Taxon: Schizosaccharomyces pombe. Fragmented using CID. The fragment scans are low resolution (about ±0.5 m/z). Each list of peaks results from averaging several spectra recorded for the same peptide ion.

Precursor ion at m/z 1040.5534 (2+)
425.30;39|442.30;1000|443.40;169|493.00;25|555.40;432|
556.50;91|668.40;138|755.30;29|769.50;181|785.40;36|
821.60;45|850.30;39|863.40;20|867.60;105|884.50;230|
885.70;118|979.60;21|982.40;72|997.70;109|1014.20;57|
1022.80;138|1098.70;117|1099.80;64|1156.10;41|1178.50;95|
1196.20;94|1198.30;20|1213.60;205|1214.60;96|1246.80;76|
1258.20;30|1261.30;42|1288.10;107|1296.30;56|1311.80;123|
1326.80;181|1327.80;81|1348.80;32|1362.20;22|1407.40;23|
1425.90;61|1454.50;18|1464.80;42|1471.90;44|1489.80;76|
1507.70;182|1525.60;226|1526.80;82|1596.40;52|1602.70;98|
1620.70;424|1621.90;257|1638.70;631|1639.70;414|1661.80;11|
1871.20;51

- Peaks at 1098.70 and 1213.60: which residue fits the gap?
  Difference 114.90, in line with aspartate (D) (residue mass 115.03).

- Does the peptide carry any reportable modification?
  Yes, this peptide carries oxidation on M6.

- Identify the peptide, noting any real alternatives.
  LGYSSM[Oxidation]VLDTLDTLLPAVR 0.99

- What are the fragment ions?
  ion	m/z
y4	442.30
y5	555.40
y6	668.40
y7	769.50
y8	884.50
y9	997.70
y10	1098.70
y11	1213.60
y12	1326.80
y13	1425.90
b9	982.40
b12	1311.80
b14	1525.60
b15	1638.70
y4-NH3	425.30
y9-H2O	979.60
y15-H2O++	821.60
b11-H2O	1178.50
b14-H2O	1507.70
b15-H2O	1620.70
b8 or y8-NH3	867.60
y4 iso1	443.40
y5 iso1	556.50
y10 iso1	1099.80
y11 iso1	1214.60
y12 iso1	1327.80
b15 iso1	1639.70

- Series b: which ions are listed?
  b9, b12, b14 and b15.

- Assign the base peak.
  Peak m/z 442.30 -> y4: the last 4 residues (PAVR), charge 1+.